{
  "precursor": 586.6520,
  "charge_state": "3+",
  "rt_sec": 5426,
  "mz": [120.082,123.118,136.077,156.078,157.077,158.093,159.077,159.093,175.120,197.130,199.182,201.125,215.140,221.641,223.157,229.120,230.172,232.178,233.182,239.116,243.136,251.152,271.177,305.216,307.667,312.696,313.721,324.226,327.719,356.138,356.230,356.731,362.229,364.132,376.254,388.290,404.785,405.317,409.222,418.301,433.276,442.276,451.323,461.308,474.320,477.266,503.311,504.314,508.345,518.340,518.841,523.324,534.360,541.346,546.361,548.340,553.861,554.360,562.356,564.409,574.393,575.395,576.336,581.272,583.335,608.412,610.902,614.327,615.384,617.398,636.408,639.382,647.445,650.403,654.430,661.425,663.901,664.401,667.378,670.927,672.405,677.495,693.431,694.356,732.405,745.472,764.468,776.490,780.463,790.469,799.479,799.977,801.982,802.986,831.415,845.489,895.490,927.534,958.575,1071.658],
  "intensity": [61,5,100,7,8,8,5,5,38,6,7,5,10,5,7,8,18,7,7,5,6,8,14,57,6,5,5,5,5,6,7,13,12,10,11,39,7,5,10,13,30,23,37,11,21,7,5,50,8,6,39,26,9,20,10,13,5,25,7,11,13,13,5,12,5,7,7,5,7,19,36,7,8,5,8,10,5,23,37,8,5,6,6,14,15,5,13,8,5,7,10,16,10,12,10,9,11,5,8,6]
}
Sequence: (+304.21)-AGIAFYHLGDYAR
Estimated confidence: secure, 99%
PTMs: a TMTpro tag on the N-terminus; Theoretical neutral mass: 1756.9221 Da; Error: +6.8 ppm; Explained intensity: 29%; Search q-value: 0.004; Protein match: Tetratricopeptide repeat protein 9B (Ttc9b, Q9D6E4); Species: Mus musculus; Observed mass: 1756.934 Da; Order not fixed by the main ion series: G9-D10, Y11-A12
Peak annotations: 120.082: Imm-F, 136.077: Imm-Y, 158.093: y1-NH3, 175.120: y1, 305.216: whole tag, 376.254: b1, 409.222: y3, 433.276: b2, 546.361: b3, 581.272: y5, 617.398: b4, 694.356: y6, 764.468: b5, 831.415: y7, 927.534: b6

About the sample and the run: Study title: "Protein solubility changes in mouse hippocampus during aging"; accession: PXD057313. The sample comes from Mus musculus. The sample: run type: fraction series; material: hippocampus; fraction: 12. The digestion used trypsin. Acquired on Orbitrap Exploris 480 with HCD.